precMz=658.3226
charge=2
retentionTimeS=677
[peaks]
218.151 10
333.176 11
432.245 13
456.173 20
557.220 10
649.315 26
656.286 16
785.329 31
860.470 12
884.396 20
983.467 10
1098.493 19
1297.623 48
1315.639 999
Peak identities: {"y2": 218.151, "y3": 333.176, "y4": 432.245, "b4": 456.173, "b5": 557.220, "precursor-H2O 2+": 649.315, "b6": 656.286, "b7": 785.329, "y8": 860.470, "b8": 884.396, "b9": 983.467, "b10": 1098.493, "precursor": 1315.639}
Best candidate: QT[Dehydrated]EDTVEVVDAK [tentative, 45%]; or QTED[Dehydrated]TVEVVDAK [doubtful, 25%]; or QTE[Dehydrated]DTVEVVDAK [doubtful, 15%]; or other [doubtful, 15%]
The peaks do not settle the modification site.
From protein: Outer membrane autotransporter barrel domain protein (Amuc_0687, B2UPY9) | Position in protein: 747-758 | Protein's organism: Akkermansia muciniphila | Neutral mass: 1314.631 Da

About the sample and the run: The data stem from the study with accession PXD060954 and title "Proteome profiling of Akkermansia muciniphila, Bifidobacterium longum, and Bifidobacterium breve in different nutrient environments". Species sampled: Akkermansia muciniphila ATCC BAA-835. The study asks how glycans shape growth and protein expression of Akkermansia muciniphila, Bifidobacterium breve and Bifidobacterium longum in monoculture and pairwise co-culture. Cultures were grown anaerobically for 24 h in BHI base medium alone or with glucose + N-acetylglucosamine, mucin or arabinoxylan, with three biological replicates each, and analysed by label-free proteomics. Conditions of this sample: strain: ATCC BAA-835; treatment: monoculture; medium: BHI base medium; material: cell pellet; time: 24 h. Digestion was done with trypsin. The mass spectrometer was timsTOF Pro.